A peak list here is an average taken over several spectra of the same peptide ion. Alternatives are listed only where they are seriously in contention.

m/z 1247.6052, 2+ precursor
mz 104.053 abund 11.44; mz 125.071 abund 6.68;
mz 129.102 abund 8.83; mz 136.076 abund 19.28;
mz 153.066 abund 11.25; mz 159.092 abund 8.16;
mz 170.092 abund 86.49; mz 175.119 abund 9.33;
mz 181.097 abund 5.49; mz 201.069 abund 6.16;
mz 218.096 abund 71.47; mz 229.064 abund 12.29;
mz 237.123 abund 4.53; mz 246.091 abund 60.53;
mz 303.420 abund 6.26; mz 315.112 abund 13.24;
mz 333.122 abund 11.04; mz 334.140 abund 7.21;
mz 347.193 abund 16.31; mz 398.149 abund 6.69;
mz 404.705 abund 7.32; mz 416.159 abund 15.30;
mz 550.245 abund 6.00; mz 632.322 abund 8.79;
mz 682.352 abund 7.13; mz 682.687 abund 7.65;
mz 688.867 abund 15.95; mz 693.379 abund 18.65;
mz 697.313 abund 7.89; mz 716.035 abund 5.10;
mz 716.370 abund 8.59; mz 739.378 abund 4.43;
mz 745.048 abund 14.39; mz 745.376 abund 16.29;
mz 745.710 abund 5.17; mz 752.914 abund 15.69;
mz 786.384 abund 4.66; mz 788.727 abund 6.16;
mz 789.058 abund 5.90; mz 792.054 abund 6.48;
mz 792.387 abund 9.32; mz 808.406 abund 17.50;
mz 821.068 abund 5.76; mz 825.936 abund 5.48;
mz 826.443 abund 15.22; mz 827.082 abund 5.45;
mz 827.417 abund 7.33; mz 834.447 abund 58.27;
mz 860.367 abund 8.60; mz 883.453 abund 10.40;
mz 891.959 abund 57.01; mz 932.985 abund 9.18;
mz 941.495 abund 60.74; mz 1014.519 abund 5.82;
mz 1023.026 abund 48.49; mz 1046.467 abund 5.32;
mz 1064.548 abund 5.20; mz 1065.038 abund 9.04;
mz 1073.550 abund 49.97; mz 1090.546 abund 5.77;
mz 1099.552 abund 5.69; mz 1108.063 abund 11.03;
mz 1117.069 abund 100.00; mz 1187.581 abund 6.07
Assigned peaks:
175.12 → y1
693.38 → y5
808.41 → y6
632.32 → y10²⁺
688.87 → y11²⁺
752.91 → y12²⁺
834.45 → y13²⁺
891.96 → y14²⁺
941.50 → y15²⁺
1023.03 → y16²⁺
1073.55 → y17²⁺
1117.07 → y18²⁺
825.94 → y13-NH3²⁺
883.45 → y14-NH3²⁺
932.99 → y15-NH3²⁺
1014.52 → y16-NH3²⁺
1064.55 → y17-H2O²⁺
1065.04 → y17-NH3²⁺
1108.06 → y18-H2O²⁺
104.05 → imm M
136.08 → imm Y
Proposed peptides:
- NM[+15.9949]STYVDYKINLLDDNRFTR, probability 99%
PTMs: oxidation on M2
Monoisotopic mass: 2493.1958 Da
Bond coverage: 12 of 19

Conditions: The sample comes from Escherichia coli. The fragments were produced by HCD.